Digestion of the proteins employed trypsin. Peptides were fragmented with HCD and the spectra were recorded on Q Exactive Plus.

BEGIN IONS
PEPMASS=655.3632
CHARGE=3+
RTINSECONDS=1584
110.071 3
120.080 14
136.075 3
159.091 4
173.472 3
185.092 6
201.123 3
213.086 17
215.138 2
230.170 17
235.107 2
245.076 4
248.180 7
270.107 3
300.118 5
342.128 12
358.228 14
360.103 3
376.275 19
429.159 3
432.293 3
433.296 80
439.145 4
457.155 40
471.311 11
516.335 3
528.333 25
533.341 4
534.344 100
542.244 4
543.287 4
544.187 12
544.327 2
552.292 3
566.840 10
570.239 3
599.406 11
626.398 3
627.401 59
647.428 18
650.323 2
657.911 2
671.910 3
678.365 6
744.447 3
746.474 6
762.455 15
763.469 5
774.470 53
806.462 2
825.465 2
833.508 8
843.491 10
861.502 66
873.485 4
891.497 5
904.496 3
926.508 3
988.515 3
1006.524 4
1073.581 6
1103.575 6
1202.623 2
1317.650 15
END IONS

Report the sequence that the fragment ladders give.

Precursor: m/z 655.3632; charge: 3+; neutral mass: 1963.068 Da.

y ions read from the C-terminal end; the starting point is water plus a proton (19.018):
y1 376.275: +357.257 = K(+229.16)
y2 433.296: +57.021 = G
y3 534.344: +101.048 = T
y4 647.428: +113.084 = L/I
y5 762.455: +115.027 = D
y6 891.497: +129.042 = E
y7 1006.524: +115.027 = D
y8 1103.575: +97.051 = P
Difference between MH+ and the last y ion: 860.50 = a stretch that the mass alone does not identify

b ladder as read from the N-terminus, with a proton (1.007) as the base:
b1 358.228: +357.221 = Q with the terminal +229.16
b2 471.311: +113.083 = L/I
b3 528.333: +57.022 = G
b4 627.401: +99.068 = V
b5 774.470: +147.069 = F
b6 861.502: +87.032 = S
b8 1073.581: +212.079 = a gap (could be D + P, in either order)
b9 1202.623: +129.042 = E
b10 1317.650: +115.027 = D

Matched peptide: [+229.1629]-QIGVFSPDEDLTGK[+229.1629]. Calculated mass: 1963.067 Da. These steps cannot tell L from I.

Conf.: 0.99
Interpreted peaks: imm F 120.080, int SP 185.092, int PD 213.086, int LT 215.138, whole tag 230.170, int FS 235.107, int DE 245.076, int SPD 300.118, int PDE 342.128, b1 358.228, int DED 360.103, y1 376.275, int SPDE 429.159, y2 433.296, int PDED 457.155, b2 471.311, y3-H2O 516.335, b3 528.333, y3 534.344, y8-H2O++ 543.287, y8++ 552.292, int PDEDL 570.239, a4 599.406, b4 627.401, y4 647.428, y5-H2O 744.447, a5 746.474, y5 762.455, b5 774.470, a6 833.508, b6-H2O 843.491, b6 861.502, y6-H2O 873.485, y6 891.497, y7-H2O 988.515, y7 1006.524, b8 1073.581, y8 1103.575, b9 1202.623, b10 1317.650